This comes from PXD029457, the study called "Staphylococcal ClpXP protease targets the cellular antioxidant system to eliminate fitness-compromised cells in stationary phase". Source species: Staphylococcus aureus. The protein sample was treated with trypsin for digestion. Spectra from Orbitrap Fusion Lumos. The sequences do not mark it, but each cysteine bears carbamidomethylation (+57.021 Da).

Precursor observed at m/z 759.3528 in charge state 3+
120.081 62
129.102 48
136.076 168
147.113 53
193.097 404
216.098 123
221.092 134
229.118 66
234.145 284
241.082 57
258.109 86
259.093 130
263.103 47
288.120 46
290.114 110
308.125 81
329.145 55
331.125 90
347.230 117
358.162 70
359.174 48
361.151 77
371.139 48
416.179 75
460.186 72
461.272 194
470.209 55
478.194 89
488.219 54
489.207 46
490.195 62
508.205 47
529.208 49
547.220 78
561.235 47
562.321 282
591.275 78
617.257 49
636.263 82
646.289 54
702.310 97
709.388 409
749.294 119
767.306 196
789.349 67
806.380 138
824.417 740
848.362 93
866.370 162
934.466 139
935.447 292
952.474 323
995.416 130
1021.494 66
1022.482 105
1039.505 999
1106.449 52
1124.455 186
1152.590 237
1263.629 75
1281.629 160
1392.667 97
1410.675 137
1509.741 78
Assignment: GYSAEQMVEELSQDFTNISK [99%]
Modifications: none | Formula: C97H150N24O37S | Theoretical neutral mass: 2275.0314 Da | Precursor error: +2.3 ppm | Cleavages seen: 17 of 19 | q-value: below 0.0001 | From protein: DNA starvation/stationary phase protection protein (dps, W8TUK8) | Taxon: Staphylococcus aureus | Stretches of unproven order: G1-Y2, A4-E5
Labelled peaks:
- immonium F, 120.081
- y1-18, 129.102
- immonium Y, 136.076
- y1, 147.113
- a2, 193.097
- int SQ, 216.098
- b2, 221.092
- int VE, 229.118
- y2, 234.145
- int EE-18, 241.082
- int EQ, 258.109
- int EE, 259.093
- int DF, 263.103
- int SAE, 288.120
- b3-18, 290.114
- b3, 308.125
- int AEQ, 329.145
- int SQD, 331.125
- y3, 347.230
- int VEE, 358.162
- int QMV, 359.174
- b4-18, 361.151
- int SAEQ, 416.179
- int AEQM, 460.186
- y4, 461.272
- int SQDF, 478.194
- int EQMV, 488.219
- b5-18, 490.195
- b5, 508.205
- y5, 562.321
- b6, 636.263
- y6, 709.388
- b7-18, 749.294
- b7, 767.306
- y7, 824.417
- b8-18, 848.362
- b8, 866.370
- y8-18, 934.466
- y8-17, 935.447
- y8, 952.474
- b9, 995.416
- y9-18, 1021.494
- y9-17, 1022.482
- y9, 1039.505
- b10-18, 1106.449
- b10, 1124.455
- y10, 1152.590
- y11-18, 1263.629
- y11, 1281.629
- y12-18, 1392.667
- y12, 1410.675
- y13, 1509.741